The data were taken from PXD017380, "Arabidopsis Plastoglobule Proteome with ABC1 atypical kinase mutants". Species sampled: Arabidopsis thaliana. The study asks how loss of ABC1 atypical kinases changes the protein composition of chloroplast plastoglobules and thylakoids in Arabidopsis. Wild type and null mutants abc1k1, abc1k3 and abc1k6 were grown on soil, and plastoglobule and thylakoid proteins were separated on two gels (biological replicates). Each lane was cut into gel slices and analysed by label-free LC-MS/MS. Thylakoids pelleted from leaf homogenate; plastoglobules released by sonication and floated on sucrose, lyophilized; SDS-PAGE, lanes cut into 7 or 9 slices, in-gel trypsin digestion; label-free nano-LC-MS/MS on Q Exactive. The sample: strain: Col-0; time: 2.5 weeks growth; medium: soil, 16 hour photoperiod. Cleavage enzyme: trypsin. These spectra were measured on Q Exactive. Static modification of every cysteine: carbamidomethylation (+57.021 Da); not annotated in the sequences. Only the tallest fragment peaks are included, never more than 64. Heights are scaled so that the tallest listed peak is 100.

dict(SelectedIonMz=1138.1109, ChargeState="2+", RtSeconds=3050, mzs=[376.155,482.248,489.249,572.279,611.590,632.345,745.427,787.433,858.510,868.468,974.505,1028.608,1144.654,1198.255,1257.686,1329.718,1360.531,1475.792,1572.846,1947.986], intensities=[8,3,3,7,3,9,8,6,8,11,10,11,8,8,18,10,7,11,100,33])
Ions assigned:
y5 632.35
y6 745.43
y7 858.51
y15^2+ 868.47
y17^2+ 974.51
y9 1028.61
y11 1257.69
y13 1475.79
y14 1572.85
y17 1947.99
Interpretation: LTIPDYPFANDGLILWDAIK
Estimated confidence: 90%
Alternative assignments: none
PTMs: none
Monoisotopic mass: 2274.1936 Da
Error: +6.0 ppm
Bonds covered: 9 of 19